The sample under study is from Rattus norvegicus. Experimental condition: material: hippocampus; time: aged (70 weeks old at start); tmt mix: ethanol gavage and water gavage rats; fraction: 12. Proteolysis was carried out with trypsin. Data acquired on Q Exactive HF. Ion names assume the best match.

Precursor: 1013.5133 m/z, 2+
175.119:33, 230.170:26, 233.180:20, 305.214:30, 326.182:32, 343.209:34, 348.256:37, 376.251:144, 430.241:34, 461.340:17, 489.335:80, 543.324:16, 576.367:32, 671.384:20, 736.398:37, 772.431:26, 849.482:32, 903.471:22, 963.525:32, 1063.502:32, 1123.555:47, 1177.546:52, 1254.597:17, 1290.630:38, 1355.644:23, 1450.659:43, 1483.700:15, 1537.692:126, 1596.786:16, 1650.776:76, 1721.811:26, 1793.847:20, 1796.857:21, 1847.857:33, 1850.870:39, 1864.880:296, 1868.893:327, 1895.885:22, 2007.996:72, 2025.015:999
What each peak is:
| m/z | ion |
|---|---|
| 175.119 | y1 +R |
| 343.209 | y3 +PA |
| 430.241 | y4 +S |
| 543.324 | y5 +L |
| 671.384 | y6 +Q |
| 772.431 | y7 +T |
| 903.471 | y8 +M |
| 1063.502 | y9 +C[Carbamidomethyl] |
| 1177.546 | y10 +N |
| 1290.630 | y11 +L |
| 1450.659 | y12 +C[Carbamidomethyl] |
| 1537.692 | y13 +S |
| 1650.776 | y14 +I |
| 376.251 | b1 +[TMTpro]-A |
| 489.335 | b2 +I |
| 576.367 | b3 +S |
| 736.398 | b4 +C[Carbamidomethyl] |
| 849.482 | b5 +L |
| 963.525 | b6 +N |
| 1123.555 | b7 +C[Carbamidomethyl] |
| 1254.597 | b8 +M |
| 1355.644 | b9 +T |
| 1483.700 | b10 +Q |
| 1596.786 | b11 +L |
| 326.182 | y3-NH3 |
| 348.256 | a1 |
| 461.340 | a2 |
| 305.214 | whole tag |
Candidate: [TMTpro]-AISC[Carbamidomethyl]LNC[Carbamidomethyl]MTQLSPAR
Match confidence: 0.99
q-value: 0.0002
Protein's organism: Rattus norvegicus
Neutral mass: 2025.012 Da